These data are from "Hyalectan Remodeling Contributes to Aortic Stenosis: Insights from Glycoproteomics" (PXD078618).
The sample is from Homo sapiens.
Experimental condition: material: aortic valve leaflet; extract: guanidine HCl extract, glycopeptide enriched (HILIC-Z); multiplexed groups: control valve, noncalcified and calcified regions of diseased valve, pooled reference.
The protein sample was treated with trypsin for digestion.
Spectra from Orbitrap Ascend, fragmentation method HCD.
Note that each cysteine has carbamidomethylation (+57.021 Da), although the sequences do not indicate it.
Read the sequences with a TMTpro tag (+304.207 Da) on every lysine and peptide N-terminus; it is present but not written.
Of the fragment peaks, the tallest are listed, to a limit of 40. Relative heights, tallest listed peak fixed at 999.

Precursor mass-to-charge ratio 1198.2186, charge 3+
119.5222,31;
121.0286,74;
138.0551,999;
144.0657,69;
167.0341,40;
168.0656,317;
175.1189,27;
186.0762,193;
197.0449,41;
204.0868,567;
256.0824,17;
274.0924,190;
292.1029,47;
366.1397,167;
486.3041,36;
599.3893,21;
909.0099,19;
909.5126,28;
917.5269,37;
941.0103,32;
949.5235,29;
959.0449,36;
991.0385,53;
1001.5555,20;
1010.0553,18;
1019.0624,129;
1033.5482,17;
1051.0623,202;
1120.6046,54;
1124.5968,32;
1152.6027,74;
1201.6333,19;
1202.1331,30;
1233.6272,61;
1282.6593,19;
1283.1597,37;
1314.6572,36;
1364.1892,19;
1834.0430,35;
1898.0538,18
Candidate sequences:
1) M[+15.9949]IENGSLSFLPTLR plus an N-glycan near 1695 Da; its composition is open (0.90)
Measured neutral mass: 3591.634 Da
Identified fragments:
138.0551,ox HexNAc fragment
144.0657,ox HexNAc fragment
168.0656,ox HexNAc-2H2O
175.1189,y1
186.0762,ox HexNAc-H2O
204.0868,ox HexNAc
274.0924,ox NeuAc-H2O
292.1029,ox NeuAc
366.1397,ox HexHexNAc
486.3041,y4
599.3893,y5
949.5235,Y0++
1001.5555,b7-CH4SO
1051.0623,Y1++
1124.5968,a8
1152.6027,b8
1233.6272,Y3++
1314.6572,Y4++
1898.0538,Y0